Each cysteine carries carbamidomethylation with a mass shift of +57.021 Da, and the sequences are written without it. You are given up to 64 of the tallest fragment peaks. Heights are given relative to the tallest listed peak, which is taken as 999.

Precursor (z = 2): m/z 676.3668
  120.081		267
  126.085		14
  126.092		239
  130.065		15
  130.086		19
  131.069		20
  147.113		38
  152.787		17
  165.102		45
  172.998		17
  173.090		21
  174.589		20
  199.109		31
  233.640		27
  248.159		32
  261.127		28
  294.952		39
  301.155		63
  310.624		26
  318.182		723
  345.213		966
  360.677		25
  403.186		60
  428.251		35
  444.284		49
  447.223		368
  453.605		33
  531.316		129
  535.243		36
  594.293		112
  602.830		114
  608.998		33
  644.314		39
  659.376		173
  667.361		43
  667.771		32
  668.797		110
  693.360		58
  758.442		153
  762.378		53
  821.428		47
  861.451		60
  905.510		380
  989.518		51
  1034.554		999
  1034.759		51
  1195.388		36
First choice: [Acetyl]-FKEFVQSVPTK
Confidence: 0.95
Modified residues: acetylation on the N-terminus
Elemental formula: C64H98N14O18
Mass error: +0.5 ppm
Intensity explained: 79%
Bonds covered: 9 of 10
Protein: ADP-ribosylation factor-like protein 4D (ARL4D, P49703)
Protein positions: 43-53
Explained peaks:
  120.081		267 F immonium
  126.085		14 unassigned
  126.092		239 unassigned
  130.065		15 unassigned
  130.086		19 y1-NH3+
  131.069		20 unassigned
  147.113		38 y1+
  152.787		17 unassigned
  165.102		45 unassigned
  172.998		17 unassigned
  173.090		21 unassigned
  174.589		20 unassigned
  199.109		31 internal PT
  233.640		27 unassigned
  248.159		32 y2+
  261.127		28 unassigned
  294.952		39 unassigned
  301.155		63 b2-NH3+
  310.624		26 unassigned
  318.182		723 b2+
  345.213		966 y3+
  360.677		25 unassigned
  403.186		60 unassigned
  428.251		35 unassigned
  444.284		49 y4+
  447.223		368 b3+
  453.605		33 unassigned
  531.316		129 y5+
  535.243		36 unassigned
  594.293		112 b4+
  602.830		114 unassigned
  608.998		33 unassigned
  644.314		39 unassigned
  659.376		173 y6+
  667.361		43 p-H2O++
  667.771		32 unassigned
  668.797		110 unassigned
  693.360		58 b5+
  758.442		153 y7+
  762.378		53 unassigned
  821.428		47 b6+
  861.451		60 unassigned
  905.510		380 y8+
  989.518		51 b8-H2O+
  1034.554		999 y9+
  1034.759		51 unassigned
  1195.388		36 unassigned

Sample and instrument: Sample origin: Homo sapiens. The peptides come from proteins digested with trypsin. Which fragmentation method? HCD.